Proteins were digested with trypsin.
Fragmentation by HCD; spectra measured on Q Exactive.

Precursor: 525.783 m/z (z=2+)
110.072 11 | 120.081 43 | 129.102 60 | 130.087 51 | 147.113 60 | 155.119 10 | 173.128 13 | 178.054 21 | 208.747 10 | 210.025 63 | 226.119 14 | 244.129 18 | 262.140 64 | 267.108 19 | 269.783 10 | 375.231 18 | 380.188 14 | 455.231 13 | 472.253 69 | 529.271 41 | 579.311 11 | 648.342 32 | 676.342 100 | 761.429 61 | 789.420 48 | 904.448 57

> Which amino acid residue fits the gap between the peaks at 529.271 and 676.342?
A difference of 147.071 is observed; it matches phenylalanine (F), residue mass 147.068.

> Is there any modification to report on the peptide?
Yes, deamidation on N4.

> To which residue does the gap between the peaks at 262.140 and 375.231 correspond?
The match is leucine or isoleucine (L/I): gap 113.091, residue mass 113.084.

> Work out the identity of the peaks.
147.113 (y1+ +K); 262.140 (y2+ +D); 375.231 (y3+ +I); 579.311 (y5+ +GF); 472.253 (b4+); 529.271 (b5+ +G); 676.342 (b6+ +F); 789.420 (b7+ +I); 904.448 (b8+ +D); 129.102 (y1-H2O+); 130.087 (y1-NH3+); 244.129 (y2-H2O+); 455.231 (b4-NH3+); 648.342 (a6+); 761.429 (a7+); 120.081 (imm F)

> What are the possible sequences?
RLSN[Deamidated]GFIDK
ID confidence: firm, 98%

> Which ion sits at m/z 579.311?
m/z 579.311: y5+, the last 5 residues (GFIDK), charge 1+.